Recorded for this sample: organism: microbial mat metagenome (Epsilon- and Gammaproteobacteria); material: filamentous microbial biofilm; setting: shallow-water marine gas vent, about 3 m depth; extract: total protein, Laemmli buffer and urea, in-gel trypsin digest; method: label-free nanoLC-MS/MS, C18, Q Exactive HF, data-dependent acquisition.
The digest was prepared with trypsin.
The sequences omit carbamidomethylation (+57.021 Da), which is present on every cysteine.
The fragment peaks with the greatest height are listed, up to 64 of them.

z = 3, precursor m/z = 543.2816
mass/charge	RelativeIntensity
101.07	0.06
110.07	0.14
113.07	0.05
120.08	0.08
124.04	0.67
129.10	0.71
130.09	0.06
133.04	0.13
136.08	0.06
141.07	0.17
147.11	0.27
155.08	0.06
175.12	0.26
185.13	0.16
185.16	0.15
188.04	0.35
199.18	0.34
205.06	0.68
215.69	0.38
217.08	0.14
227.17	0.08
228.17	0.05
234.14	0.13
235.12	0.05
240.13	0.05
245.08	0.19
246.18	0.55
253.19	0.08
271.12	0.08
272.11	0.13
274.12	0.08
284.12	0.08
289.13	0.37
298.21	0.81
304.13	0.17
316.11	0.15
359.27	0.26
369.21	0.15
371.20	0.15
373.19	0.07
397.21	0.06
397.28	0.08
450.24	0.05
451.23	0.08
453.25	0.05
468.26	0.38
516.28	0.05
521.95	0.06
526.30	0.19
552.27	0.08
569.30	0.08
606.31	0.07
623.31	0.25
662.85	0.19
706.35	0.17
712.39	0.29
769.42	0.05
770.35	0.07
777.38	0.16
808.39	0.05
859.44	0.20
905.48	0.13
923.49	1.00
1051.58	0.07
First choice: GM(+15.99)VLCKPGSITPHSK (very strong, 99%)
Monoisotopic mass: 1626.8222 Da; Mass error: +0.5 ppm; Share of listed intensity explained: 44%; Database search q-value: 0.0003; Precursor neutral mass: 1626.823 Da; Residues the ladder does not order: G1-M2, P7-G8, S9-I10
Labelled peaks: 110.07 -> imm(H), 129.10 -> y1-H2O, 130.09 -> y1-NH3, 133.04 -> imm(C(cam)), 141.07 -> b2-CH4SO, 147.11 -> y1, 205.06 -> b2, 234.14 -> y2, 240.13 -> b3-CH4SO, 304.13 -> b3, 371.20 -> y3, 373.19 -> int. VLC, 450.24 -> y4-H2O, 451.23 -> y4-NH3, 453.25 -> y9-H2O 2+, 468.26 -> y4, 521.95 -> parent-CH4SO 3+, 526.30 -> y10 2+, 552.27 -> y5-NH3, 569.30 -> y5, 606.31 -> y11 2+, 662.85 -> y12 2+, 712.39 -> y13 2+, 769.42 -> y7, 905.48 -> y9-H2O, 923.49 -> y9, 1051.58 -> y10